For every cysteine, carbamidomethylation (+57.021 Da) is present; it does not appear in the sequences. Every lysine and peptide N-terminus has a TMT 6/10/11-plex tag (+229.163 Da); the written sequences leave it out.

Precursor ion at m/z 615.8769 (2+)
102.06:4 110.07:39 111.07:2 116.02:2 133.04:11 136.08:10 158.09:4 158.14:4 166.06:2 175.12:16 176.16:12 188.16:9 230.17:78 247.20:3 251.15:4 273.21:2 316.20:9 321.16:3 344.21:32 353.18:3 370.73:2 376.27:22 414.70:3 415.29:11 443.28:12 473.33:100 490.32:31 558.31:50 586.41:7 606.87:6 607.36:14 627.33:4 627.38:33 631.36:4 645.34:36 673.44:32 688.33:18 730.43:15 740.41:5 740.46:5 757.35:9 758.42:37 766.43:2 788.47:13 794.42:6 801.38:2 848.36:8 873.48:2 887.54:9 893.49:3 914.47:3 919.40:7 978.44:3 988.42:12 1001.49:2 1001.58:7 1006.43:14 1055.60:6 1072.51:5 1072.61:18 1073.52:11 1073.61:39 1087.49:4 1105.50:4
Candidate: NVDSLPK - high, 99%
Molecular formula: C49[13C]8H97N11[15N]2O16; Calculated mass: 1229.7385 Da; Precursor error: +0.6 ppm; Protein's organism: Nematostella vectensis; Measured neutral mass: 1229.739 Da; Residues whose order the peaks leave open: none
Marked peaks: 230.17 = whole tag, 344.21 = b(1)+, 376.27 = y(1)+, 415.29 = a(2)+, 443.28 = b(2)+, 473.33 = y(2)+, 558.31 = b(3)+, 586.41 = y(3)+, 606.87 = prec-H2O++, 607.36 = prec-NH3++, 627.33 = b(4)-H2O+, 645.34 = b(4)+, 673.44 = y(4)+, 730.43 = a(5)+, 740.41 = b(5)-H2O+, 758.42 = b(5)+, 788.47 = y(5)+, 887.54 = y(6)+

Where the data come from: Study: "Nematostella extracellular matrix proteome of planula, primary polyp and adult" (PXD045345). Taxon: Nematostella vectensis. Recorded for this sample: material: decellularized mesoglea (extracellular matrix). The proteins had been digested by trypsin. MS/MS acquired on Q Exactive.